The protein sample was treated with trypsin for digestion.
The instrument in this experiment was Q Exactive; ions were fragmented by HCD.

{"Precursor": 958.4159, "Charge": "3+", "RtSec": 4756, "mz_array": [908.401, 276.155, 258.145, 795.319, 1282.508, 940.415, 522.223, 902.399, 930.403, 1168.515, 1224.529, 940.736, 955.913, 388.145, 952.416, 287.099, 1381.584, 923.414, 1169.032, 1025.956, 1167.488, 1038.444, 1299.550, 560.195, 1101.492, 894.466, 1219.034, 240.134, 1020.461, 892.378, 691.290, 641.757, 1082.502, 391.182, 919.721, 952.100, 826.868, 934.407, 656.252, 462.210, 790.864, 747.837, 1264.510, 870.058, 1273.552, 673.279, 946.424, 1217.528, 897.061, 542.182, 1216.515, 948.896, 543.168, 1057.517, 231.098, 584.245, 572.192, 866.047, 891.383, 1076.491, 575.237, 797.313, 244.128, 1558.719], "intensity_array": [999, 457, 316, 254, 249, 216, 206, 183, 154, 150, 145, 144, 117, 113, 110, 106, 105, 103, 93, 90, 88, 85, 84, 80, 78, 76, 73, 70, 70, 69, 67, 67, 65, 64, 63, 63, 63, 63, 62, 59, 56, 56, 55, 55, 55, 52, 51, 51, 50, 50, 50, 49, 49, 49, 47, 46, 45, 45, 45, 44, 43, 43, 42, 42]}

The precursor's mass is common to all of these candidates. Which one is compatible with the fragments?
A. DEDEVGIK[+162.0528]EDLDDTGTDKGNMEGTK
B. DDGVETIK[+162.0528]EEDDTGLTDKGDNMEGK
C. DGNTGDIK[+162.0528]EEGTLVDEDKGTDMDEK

C, namely DGNTGDIK[+162.0528]EEGTLVDEDKGTDMDEK.

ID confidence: strong
Labelled peaks:
276.155 y2
258.145 y2-H2O
795.319 y7
1282.508 y11
522.223 y4
955.913 y17²⁺
388.145 b4
952.416 precursor-H2O³⁺
287.099 b3
1381.584 y12
923.414 y8
1167.488 y10
1038.444 y9
1299.550 b23²⁺
560.195 b6
691.290 y12²⁺
641.757 y11²⁺
391.182 y3
826.868 y15²⁺
656.252 b7-NH3
462.210 y8²⁺
747.837 y13²⁺
1264.510 y11-H2O
673.279 b7
542.182 b6-H2O
543.168 b6-NH3
584.245 y10²⁺
891.383 y16²⁺
575.237 y10-H2O²⁺
244.128 internal DK